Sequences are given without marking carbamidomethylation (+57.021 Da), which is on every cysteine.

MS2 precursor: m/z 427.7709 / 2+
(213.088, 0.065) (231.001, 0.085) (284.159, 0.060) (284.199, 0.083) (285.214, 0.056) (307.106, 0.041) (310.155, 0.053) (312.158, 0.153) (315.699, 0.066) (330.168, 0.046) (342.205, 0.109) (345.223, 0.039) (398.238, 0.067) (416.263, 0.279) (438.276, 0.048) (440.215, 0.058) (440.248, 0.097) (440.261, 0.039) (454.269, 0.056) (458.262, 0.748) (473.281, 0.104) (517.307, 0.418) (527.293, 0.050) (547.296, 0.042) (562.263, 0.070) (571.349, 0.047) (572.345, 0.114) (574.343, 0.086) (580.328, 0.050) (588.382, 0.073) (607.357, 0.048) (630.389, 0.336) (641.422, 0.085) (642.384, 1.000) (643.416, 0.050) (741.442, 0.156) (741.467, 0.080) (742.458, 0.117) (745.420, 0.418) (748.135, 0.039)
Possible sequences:
  LVALPDVK | 50%
  IVALPDVK | 50%
The sequence fits with Ile and with Leu.
Measured neutral mass: 853.527 Da
Fragment matches (top candidate): 284.20: b3+, 312.16: internal-PDV, 440.25: y4-H2O+, 458.26: y4+, 571.35: y5+, 642.38: y6+, 741.44: y7+

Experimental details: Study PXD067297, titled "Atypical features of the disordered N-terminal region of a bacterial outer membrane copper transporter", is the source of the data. In terms of species, the sample is from Caulobacter vibrioides NA1000. The digestion used trypsin. Mass spectrometer used: timsTOF Pro.